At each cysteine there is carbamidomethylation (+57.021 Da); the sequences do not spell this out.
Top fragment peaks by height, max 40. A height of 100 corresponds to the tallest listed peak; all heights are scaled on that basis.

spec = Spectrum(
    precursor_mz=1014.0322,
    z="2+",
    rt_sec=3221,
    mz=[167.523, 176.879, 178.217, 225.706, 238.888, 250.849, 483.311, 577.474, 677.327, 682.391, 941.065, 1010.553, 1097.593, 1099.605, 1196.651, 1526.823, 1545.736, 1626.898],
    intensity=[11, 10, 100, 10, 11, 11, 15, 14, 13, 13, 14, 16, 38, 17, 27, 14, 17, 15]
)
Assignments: {"y6": 682.39, "y9": 1010.55, "y10": 1097.59, "y11": 1196.65, "b14": 1545.74, "y14": 1626.90}
Sequence: GNTQTSK[GG]VSSLQAEPLPR (90%)
Mods: a diglycine remnant of ubiquitin on K7 | Formula: C84H143N27O31 | Bond coverage: 6 of 17 | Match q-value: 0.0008

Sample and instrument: Taxon: Homo sapiens. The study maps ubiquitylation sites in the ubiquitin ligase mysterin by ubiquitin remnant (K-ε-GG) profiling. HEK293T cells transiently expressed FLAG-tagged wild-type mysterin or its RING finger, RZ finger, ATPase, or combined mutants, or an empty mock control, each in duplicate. Experimental condition: strain: HEK293T; material: cells; genotype: mysterin RZ finger mutant (H4509A) overexpression; extract: K-ε-GG ubiquitin remnant peptide enrichment. Peptides were generated by digestion with trypsin. Instrument: Orbitrap Fusion Lumos, HCD.